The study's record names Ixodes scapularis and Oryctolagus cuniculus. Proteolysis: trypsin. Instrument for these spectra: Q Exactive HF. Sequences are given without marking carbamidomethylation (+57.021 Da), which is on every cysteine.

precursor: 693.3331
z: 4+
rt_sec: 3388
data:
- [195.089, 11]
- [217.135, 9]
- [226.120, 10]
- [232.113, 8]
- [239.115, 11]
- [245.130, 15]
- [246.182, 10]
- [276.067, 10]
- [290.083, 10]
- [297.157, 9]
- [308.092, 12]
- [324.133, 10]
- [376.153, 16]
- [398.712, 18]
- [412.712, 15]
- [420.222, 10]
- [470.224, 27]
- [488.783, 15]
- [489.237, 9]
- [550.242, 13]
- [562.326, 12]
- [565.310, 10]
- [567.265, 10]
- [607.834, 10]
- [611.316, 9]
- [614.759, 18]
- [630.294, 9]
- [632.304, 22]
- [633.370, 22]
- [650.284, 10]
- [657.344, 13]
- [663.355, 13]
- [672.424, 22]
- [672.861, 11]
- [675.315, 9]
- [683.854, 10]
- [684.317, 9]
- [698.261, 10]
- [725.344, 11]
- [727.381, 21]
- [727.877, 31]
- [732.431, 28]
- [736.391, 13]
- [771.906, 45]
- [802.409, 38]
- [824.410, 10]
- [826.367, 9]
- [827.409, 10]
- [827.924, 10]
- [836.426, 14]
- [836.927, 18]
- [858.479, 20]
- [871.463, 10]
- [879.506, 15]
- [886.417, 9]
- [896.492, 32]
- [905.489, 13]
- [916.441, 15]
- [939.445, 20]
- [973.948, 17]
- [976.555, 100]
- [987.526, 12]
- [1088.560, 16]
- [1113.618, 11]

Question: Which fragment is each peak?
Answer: 246.182 (y2 +VK) | 562.326 (y5 +TSQ) | 633.370 (y6 +A) | 732.431 (y7 +V) | 879.506 (y8 +F) | 976.555 (y9 +P) | 488.783 (y9(2+)) | 1113.618 (y10 +H) | 607.834 (y11(2+) +T) | 736.391 (y13(2+) +QE) | 771.906 (y14(2+) +A) | 836.426 (y15(2+) +E) | 916.441 (y16(2+) +C) | 973.948 (y17(2+) +D) | 886.417 (y23(3+)) | 565.310 (b5) | 725.344 (b6 +C) | 824.410 (b7 +V) | 412.712 (b7(2+)) | 939.445 (b8 +D) | 470.224 (b8(2+)) | 550.242 (b9(2+) +C) | 614.759 (b10(2+) +E) | 650.284 (b11(2+) +A) | 663.355 (y12-H2O(2+)) | 727.381 (y13-H2O(2+)) | 727.877 (y13-NH3(2+)) | 827.409 (y15-H2O(2+)) | 827.924 (y15-NH3(2+)) | 195.089 (int GH) | 217.135 (int PF-CO) | 239.115 (int TH) | 245.130 (int PF) | 276.067 (int DC) | 290.083 (int EC) | 324.133 (int GHE) | 836.927 (y15(2+) M+1)

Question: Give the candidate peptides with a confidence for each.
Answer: IKGHECVDCEAQETHPFVATSQVK
Confidence: secure, 99%

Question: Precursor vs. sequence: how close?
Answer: A theoretical m/z of 693.3285 puts the error at +6.6 ppm.

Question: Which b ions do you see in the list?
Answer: b5, b6, b7, b8, b9, b10 and b11.

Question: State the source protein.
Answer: Putative vitellogenin-2 (A0A4D5RGL4, Ixodes scapularis), residues 197 to 220 (not unique: other genes encoding it, 2).